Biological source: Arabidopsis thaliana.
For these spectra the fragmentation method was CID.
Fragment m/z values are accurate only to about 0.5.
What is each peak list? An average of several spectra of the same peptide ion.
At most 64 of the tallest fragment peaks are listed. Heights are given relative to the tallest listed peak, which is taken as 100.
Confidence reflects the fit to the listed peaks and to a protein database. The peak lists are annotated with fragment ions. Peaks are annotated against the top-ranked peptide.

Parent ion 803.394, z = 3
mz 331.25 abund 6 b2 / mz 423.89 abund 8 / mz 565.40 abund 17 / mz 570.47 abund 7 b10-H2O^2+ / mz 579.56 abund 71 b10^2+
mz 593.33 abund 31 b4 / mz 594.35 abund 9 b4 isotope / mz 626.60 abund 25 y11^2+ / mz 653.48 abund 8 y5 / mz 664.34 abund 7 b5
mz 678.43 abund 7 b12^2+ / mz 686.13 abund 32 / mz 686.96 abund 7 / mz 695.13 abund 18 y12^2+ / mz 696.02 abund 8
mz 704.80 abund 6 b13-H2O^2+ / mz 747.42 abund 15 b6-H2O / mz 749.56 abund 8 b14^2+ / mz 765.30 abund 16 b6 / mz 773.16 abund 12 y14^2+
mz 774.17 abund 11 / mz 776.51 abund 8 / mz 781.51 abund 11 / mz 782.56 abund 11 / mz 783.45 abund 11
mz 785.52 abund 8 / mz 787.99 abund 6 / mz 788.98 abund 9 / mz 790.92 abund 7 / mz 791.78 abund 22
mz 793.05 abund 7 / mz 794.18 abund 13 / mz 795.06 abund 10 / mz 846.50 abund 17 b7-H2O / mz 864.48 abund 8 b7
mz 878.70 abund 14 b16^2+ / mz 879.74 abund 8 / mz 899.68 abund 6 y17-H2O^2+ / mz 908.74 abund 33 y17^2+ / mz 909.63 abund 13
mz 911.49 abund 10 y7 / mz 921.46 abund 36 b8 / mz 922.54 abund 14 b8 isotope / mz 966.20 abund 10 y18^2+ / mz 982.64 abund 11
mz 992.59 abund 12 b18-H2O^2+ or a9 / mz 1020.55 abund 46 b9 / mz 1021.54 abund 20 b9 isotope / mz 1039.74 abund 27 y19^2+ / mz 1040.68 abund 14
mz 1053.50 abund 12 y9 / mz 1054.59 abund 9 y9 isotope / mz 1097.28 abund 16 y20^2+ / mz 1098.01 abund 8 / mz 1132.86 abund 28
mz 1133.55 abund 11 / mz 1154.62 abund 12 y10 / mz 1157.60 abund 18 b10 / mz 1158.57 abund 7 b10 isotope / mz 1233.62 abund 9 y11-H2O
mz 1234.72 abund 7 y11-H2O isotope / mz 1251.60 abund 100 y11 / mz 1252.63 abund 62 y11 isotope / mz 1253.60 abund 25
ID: [iTRAQ4plex]-ADFDATVGVHPTAAEEFVTMR, 0.99
PTMs: an iTRAQ 4-plex tag on the N-terminus
Molecular formula: C103[13C]3H162N27[15N]O34S
Calculated monoisotopic mass: 2407.1600 Da
Protein match: Glutathione reductase, chloroplastic (EMB2360, P42770)